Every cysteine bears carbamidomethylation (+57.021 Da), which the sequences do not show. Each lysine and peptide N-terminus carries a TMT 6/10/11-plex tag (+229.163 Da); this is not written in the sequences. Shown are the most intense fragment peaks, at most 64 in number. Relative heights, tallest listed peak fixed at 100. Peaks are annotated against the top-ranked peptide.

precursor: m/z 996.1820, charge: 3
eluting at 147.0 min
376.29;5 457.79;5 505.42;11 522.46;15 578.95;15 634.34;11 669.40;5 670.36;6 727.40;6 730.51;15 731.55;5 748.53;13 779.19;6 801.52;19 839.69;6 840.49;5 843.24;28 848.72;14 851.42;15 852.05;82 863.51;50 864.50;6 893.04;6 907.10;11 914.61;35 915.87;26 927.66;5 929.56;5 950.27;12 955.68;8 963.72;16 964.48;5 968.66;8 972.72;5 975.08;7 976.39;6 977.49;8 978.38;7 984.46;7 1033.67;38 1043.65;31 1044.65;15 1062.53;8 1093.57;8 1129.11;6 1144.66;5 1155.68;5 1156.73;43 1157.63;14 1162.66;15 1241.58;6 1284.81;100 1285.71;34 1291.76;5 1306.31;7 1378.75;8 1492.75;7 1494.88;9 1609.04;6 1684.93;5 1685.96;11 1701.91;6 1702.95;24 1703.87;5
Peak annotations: 376.29 -> y1+; 505.42 -> y2+; 522.46 -> b8++; 578.95 -> b9++; 634.34 -> y3+; 730.51 -> b5+; 748.53 -> y4+; 801.52 -> b6+; 839.69 -> b14-H2O++; 843.24 -> y13-H2O++; 848.72 -> b14++; 852.05 -> y13++; 863.51 -> y5+; 864.50 -> y5+ M+1; 907.10 -> y14-H2O++; 914.61 -> b7+; 915.87 -> y14++; 963.72 -> y15-H2O++; 968.66 -> b16-H2O++; 972.72 -> y15++; 977.49 -> b16++; 1033.67 -> y7+; 1043.65 -> b8+; 1044.65 -> b8+ M+1; 1062.53 -> b18++; 1093.57 -> y17++; 1129.11 -> y18++; 1144.66 -> y8-H2O+; 1156.73 -> b9+; 1157.63 -> b9+ M+1; 1162.66 -> y8+; 1284.81 -> b10+; 1285.71 -> b10+ M+1; 1291.76 -> y9+; 1306.31 -> b22++; 1378.75 -> y10+; 1492.75 -> y11+; 1494.88 -> b12+; 1609.04 -> b13+; 1684.93 -> y13-H2O+; 1685.96 -> y13-NH3+; 1702.95 -> y13+; 1703.87 -> y13+ M+1
Possible peptides:
1. TQDGVALEIQPLNSQ(deam)EGIDNEEK - good, 85%
2. TQDGVALEIQPLN(deam)SQEGIDNEEK - speculative, 10%
Calculated mass: 2985.5184 Da | Mass error: +1.9 ppm | Backbone bonds with an ion: 16 of 22 | Source protein: Plasma membrane calcium-transporting ATPase 4 (ATP2B4, P23634) | Organism: Homo sapiens | Precursor neutral mass: 2985.524 Da

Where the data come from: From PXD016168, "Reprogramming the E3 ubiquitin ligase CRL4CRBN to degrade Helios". The sample was taken from Homo sapiens. The sample: run type: fraction series; strain: Jurkat; material: cells; health: T-cell acute lymphoblastic leukemia cell line; time: 4 hours; tmt channels: vehicle (DMSO) x3, ALV1 1 µM, ALV2 1 µM; fraction: 20. enzyme=trypsin. The measurements used Orbitrap Fusion Lumos as the mass spectrometer and CID for fragmentation. Fragment tolerance: 0.5 m/z.